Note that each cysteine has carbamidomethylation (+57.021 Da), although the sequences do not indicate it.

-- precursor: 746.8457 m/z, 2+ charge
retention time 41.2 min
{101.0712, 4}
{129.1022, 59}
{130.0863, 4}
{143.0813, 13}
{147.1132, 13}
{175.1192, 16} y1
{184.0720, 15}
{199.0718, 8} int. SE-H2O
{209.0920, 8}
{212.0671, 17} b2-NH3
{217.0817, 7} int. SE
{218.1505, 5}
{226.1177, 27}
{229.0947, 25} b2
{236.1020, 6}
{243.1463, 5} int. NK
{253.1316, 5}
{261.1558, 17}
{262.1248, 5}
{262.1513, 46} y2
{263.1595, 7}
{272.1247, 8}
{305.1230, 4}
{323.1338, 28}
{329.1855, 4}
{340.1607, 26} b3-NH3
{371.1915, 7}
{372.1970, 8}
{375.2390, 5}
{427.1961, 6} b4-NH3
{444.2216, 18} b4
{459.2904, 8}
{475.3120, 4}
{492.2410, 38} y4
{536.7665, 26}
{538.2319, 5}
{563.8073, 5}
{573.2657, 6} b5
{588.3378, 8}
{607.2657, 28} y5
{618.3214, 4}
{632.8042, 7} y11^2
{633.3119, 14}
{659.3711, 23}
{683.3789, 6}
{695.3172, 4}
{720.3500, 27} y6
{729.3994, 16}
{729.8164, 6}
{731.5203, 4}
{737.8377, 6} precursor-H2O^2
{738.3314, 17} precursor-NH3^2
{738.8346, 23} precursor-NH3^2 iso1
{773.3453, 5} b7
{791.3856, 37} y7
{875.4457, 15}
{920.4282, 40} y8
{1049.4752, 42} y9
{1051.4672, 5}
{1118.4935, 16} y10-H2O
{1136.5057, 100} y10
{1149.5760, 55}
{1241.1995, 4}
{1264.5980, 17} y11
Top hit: NNKSEEAIDTESR
ID confidence: 99%
PTMs: none
Precursor mass error: -2.2 ppm
Bond coverage: 10 of 12
Source protein: Spindle and kinetochore-associated protein 3 (SKA3, Q8IX90)
Location: 245-257
Organism: Homo sapiens
Precursor neutral mass: 1491.677 Da

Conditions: Taxonomy: Homo sapiens. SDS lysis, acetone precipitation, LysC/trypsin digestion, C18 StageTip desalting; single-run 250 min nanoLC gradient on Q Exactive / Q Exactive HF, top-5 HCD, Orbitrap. Conditions of this sample: material: cell line; strain: PEO4. Cleaved with trypsin. Fragmentation used: HCD.